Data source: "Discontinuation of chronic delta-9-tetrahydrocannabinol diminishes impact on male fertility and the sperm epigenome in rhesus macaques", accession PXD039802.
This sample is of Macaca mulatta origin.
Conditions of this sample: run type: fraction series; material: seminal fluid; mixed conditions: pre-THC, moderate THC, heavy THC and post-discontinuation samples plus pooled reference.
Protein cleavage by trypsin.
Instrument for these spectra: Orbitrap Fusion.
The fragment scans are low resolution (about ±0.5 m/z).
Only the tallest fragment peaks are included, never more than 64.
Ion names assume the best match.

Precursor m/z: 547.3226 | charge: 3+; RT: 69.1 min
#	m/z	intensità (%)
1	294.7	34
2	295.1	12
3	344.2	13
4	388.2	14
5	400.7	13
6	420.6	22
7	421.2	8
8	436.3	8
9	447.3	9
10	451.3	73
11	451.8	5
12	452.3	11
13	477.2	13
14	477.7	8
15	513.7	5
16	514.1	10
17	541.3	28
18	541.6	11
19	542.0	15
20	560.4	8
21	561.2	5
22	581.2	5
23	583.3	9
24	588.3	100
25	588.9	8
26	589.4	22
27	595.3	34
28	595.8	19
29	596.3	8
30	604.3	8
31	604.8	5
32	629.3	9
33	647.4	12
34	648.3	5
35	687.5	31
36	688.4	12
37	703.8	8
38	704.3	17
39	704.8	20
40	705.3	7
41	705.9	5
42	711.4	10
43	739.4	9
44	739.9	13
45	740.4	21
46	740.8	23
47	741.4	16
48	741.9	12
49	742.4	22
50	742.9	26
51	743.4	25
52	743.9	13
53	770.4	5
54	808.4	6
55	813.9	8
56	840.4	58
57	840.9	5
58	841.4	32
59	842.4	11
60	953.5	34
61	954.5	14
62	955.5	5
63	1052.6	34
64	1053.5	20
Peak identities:
mz,ion
451.3,y(1) +K(+304.21)
588.3,y(2) +H
294.7,y(2)++
687.5,y(3) +V
344.2,y(3)++
400.7,y(4)++ +I
436.3,b(1) +(+304.21)-M
583.3,b(2) +F
711.4,b(3) +Q
840.4,b(4) +E
420.6,b(4)++
953.5,b(5) +I
477.2,b(5)++
1052.6,b(6) +V
595.3,b(7)++ +H
541.3,precursor-H2O+++
688.4,y(3) M+1
954.5,b(5) M+1
1053.5,b(6) M+1
Best candidate: (+304.21)-MFQEIVHK(+304.21)
Certainty: confident, 99%
PTMs: a TMTpro tag on the N-terminus and a TMTpro tag on K8; Precursor mass error: +2.9 ppm; Bond coverage: 7 of 7; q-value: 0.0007; Neutral mass: 1638.946 Da